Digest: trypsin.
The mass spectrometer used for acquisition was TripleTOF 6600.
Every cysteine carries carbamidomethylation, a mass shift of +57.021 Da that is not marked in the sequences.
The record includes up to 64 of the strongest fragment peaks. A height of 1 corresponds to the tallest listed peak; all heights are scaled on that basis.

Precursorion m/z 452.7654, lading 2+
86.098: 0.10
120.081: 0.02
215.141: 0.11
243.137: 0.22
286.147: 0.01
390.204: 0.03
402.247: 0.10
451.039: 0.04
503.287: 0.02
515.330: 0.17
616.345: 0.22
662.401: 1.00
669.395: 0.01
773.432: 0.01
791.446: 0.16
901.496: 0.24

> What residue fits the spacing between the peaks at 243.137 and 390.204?
The observed gap, 147.067, agrees with the residue mass of phenylalanine (F), 147.068.

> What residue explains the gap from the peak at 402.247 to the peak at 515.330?
With a residue mass of 113.084, leucine or isoleucine (L/I) matches the gap of 113.083.

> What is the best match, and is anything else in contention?
1. LEFIINR | 0.99

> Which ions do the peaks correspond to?
86.098 is L/I immonium, 120.081 is F immonium, 215.141 is a2, 243.137 is b2, 390.204 is b3, 402.247 is y3, 503.287 is b4, 515.330 is y4, 662.401 is y5, 773.432 is y6-H2O, 791.446 is y6

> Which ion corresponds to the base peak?
Peak m/z 662.401 -> y5: the last 5 residues (FIINR), charge 1+.

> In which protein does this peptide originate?
Phosphoenolpyruvate synthase (ppsA, A0A5E6U190), residues 548 to 554 (not unique: other genes encoding it, 23).

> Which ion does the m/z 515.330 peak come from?
For m/z 515.330, the assignment is y4: the last 4 residues (IINR), charge 1+.